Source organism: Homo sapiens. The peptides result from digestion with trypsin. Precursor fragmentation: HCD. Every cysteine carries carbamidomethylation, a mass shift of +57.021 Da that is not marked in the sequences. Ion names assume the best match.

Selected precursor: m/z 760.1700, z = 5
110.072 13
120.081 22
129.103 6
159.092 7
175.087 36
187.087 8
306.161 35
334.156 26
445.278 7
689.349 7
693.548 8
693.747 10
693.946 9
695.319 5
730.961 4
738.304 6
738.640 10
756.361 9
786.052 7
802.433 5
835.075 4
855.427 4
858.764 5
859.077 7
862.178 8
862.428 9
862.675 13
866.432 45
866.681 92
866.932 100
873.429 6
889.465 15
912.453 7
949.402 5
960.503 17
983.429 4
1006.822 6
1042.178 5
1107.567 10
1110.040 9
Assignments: 445.278 -> y4; 689.349 -> y6 +ED; 802.433 -> y7 +L; 889.465 -> y8 +S; 960.503 -> y9 +A; 1107.567 -> y10 +F; 1042.178 -> y26(3+); 693.548 -> y29(5+) +PNK; 334.156 -> b2 +FW; 129.103 -> y1-18; 306.161 -> a2; 110.072 -> H immonium; 120.081 -> F immonium; 159.092 -> W immonium; 693.747 -> y29(5+) M+1; 693.946 -> y29(5+) M+2
Candidate: FWPNKN[Deamidated]TYKSIQMMRQYTSFHFASLEDVQAK (0.25); else FWPN[Deamidated]KNTYKSIQMMRQYTSFHFASLEDVQAK (0.25); else FWPNKNTYKSIQMMRQ[Deamidated]YTSFHFASLEDVQAK (0.15); else FWPNKNTYKSIQ[Deamidated]MMRQYTSFHFASLEDVQAK (0.15); else none of these (0.20)
The peaks do not settle the modification site.
Protein match: Serpin B3 (SERPINB3, P29508); Protein's organism: Homo sapiens